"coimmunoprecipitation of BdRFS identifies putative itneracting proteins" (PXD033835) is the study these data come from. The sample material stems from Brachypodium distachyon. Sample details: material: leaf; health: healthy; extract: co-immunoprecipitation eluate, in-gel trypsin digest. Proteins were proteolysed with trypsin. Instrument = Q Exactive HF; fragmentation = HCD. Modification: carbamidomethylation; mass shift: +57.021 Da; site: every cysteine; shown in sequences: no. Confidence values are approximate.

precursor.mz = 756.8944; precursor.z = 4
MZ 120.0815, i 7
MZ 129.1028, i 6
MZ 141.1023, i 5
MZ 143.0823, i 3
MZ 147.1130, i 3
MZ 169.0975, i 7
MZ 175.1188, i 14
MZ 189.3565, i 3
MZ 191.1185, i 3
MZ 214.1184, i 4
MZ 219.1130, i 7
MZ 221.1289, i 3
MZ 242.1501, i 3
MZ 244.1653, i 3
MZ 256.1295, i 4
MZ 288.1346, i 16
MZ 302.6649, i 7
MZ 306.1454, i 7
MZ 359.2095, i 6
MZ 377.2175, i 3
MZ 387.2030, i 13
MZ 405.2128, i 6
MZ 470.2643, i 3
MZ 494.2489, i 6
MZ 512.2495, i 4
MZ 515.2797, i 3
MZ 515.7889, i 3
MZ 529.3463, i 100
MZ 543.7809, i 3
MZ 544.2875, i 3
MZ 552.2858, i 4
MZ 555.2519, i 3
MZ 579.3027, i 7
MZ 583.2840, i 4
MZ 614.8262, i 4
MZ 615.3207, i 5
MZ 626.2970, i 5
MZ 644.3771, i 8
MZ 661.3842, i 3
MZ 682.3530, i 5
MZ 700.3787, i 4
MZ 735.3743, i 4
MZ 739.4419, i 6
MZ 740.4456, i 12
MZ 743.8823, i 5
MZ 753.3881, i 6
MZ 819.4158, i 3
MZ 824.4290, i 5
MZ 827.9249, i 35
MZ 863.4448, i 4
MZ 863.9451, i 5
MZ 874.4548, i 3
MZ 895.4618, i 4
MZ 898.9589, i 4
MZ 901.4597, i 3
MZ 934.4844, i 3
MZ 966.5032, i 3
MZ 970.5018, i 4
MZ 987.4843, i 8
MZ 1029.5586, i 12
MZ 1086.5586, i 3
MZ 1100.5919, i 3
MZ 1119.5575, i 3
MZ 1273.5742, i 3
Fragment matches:
* 147.11 = y1 +K
* 661.38 = y5
* 1029.56 = y9
* 515.28 = y9++
* 1100.59 = y10 +A
* 614.83 = y12++ +GA
* 743.88 = y16++
* 827.92 = y18++ +PA
* 552.29 = y18+++
* 863.44 = y19++ +A
* 898.96 = y20++ +A
* 934.48 = y21++ +A
* 219.11 = b2 +FA
* 306.15 = b3 +S
* 405.21 = b4 +V
* 987.48 = b12
* 1086.56 = b13 +V
* 129.10 = y1-H2O
* 735.37 = y16-NH3++
* 819.42 = y18-NH3++
* 288.13 = b3-H2O
* 387.20 = b4-H2O
* 191.12 = a2
* 377.22 = a4
* 214.12 = int(GGV)
* 242.15 = int(AVA)
* 256.13 = int(PAS)
* 120.08 = imm(F)
* 863.95 = y19++ isotope
Suggested sequence: FASVPSGGGGVAVAAAAPASGGGGAAPAAEKKEEK [90%]
Mods: none; Formula: C130H210N38O45; Bonds covered: 15 of 34; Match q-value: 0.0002; Protein's organism: Brachypodium distachyon